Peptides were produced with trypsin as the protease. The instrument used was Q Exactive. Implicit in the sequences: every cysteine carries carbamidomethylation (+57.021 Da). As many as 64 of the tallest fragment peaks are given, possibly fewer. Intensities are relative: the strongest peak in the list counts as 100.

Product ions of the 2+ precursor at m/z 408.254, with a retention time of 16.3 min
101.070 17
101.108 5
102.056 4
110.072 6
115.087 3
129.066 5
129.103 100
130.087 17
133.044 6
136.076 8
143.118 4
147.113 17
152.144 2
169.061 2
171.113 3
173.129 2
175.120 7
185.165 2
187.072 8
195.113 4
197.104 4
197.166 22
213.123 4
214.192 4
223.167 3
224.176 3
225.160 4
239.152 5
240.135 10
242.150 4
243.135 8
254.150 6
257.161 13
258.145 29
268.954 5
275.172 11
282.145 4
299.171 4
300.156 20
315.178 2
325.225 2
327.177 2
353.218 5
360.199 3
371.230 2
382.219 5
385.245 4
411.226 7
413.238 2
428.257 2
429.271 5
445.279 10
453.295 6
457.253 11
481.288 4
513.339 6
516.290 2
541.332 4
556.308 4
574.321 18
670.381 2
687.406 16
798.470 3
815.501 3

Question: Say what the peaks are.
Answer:
147.113 y1 +K
275.172 y2 +Q
445.279 y4 +GI
574.321 y5 +E
687.406 y6 +I
371.230 b3 +KIE
541.332 b5 +GI
129.103 y1-H2O
130.087 y1-NH3
257.161 y2-H2O
258.145 y2-NH3
556.308 y5-H2O
670.381 y6-NH3
224.176 b2-H2O
225.160 b2-NH3
353.218 b3-H2O
411.226 b4-NH3
101.108 a1
214.192 a2
513.339 a5
815.501 p
282.145 internal IEG-H2O
299.171 internal GIQ
300.156 internal IEG
413.238 internal IEGI
101.070 immonium Q
102.056 immonium E

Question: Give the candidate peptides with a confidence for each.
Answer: KIEGIQK
Chance of being right: 99%
Alternatives: n/a

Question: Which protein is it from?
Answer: Flagellar M-ring protein FliF (HMPREF9195_02248, A0AA87TE27, Treponema medium), residues 194 to 200.

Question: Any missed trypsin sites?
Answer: The number of missed sites is 1: after K1.

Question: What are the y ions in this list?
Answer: y1, y2, y4, y5 and y6.